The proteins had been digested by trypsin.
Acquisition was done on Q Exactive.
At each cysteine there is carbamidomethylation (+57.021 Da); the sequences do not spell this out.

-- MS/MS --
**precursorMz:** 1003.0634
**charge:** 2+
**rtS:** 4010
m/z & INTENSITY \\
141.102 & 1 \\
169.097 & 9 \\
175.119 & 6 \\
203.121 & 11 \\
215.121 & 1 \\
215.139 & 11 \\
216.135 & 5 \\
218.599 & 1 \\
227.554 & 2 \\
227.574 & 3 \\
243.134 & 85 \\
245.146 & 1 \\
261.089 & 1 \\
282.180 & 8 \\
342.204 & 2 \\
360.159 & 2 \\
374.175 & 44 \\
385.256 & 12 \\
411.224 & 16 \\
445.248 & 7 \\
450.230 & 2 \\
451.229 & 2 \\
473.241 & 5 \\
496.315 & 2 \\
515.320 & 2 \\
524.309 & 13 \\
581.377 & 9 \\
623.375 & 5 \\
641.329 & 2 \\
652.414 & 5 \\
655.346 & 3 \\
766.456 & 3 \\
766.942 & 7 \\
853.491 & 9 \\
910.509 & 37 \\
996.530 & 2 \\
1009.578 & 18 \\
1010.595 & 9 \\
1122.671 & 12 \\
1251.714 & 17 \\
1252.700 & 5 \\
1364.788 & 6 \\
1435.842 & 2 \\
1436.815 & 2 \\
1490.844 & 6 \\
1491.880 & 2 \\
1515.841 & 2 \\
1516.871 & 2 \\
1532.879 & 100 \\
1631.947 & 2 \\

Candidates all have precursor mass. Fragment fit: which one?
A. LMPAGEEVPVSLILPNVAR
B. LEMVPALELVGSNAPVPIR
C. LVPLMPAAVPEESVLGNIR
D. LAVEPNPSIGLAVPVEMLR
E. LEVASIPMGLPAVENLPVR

Answer: B
b and y ion matches: 1 for A, 18 for B, 1 for C, 1 for D and 3 for E.

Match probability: 99%
Marked peaks: y(1) = 175.119, y(3) = 385.256, y(5) = 581.377, y(6) = 652.414, y(7) = 766.456, y(8) = 853.491, y(9) = 910.509, y(10) = 1009.578, y(11) = 1122.671, y(12) = 1251.714, y(13) = 1364.788, y(15) = 1532.879, y(15)(2+) = 766.942, y(16) = 1631.947, b(2) = 243.134, b(3) = 374.175, b(4) = 473.241, b(6) = 641.329, y(15)-17 = 1515.841, a(2) = 215.139, a(4) = 445.248, PA-28 internal = 141.102, PA internal = 169.097, EM internal = 261.089, PAL internal = 282.180, ELV internal = 342.204, EMV internal = 360.159, PALE internal = 411.224, PALEL internal = 524.309, PALELV internal = 623.375